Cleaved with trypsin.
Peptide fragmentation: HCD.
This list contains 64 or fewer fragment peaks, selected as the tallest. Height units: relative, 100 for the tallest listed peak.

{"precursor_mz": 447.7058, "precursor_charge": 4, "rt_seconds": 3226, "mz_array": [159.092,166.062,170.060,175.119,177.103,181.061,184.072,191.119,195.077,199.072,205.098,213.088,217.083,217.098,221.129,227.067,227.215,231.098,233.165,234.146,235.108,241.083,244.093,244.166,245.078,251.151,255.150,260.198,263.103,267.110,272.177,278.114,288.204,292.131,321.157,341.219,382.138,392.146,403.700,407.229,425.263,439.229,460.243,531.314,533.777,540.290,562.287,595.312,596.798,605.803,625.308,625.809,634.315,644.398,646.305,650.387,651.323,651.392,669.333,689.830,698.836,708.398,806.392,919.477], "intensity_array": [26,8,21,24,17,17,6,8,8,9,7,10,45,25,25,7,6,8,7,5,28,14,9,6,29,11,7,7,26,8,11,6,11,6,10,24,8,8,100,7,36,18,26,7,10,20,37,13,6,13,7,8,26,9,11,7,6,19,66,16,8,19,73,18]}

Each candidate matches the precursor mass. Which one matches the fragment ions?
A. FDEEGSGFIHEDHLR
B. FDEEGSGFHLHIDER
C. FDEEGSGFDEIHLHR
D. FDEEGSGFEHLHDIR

A - FDEEGSGFIHEDHLR. Matched b and y ions by option: 16 for A, 11 for B, 11 for C and 12 for D.

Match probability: 99%
Matched peaks: y(1) = 175.119 | int(GF-CO) = 177.103 | int(GF) = 205.098 | int(DE-CO) = 217.083 | int(DE-H2O) = 227.067 | a(2) = 235.108 | int(DE) = 245.078 | int(IH) = 251.151 | b(2) = 263.103 | int(HE) = 267.110 | y(2) = 288.204 | int(SGF) = 292.131 | int(HED) = 382.138 | b(3) = 392.146 | y(6)++ = 403.700 | y(3) = 425.263 | y(7)++ = 460.243 | y(8)++ = 533.777 | y(4) = 540.290 | y(9)++ = 562.287 | y(10)-H2O++ = 596.798 | y(10)++ = 605.803 | y(11)-H2O++ = 625.308 | y(11)-H2O++ isotope = 625.809 | y(11)++ = 634.315 | y(5)-H2O = 651.323 | y(5) = 669.333 | y(12)-H2O++ = 689.830 | y(12)++ = 698.836 | y(6) = 806.392 | y(7) = 919.477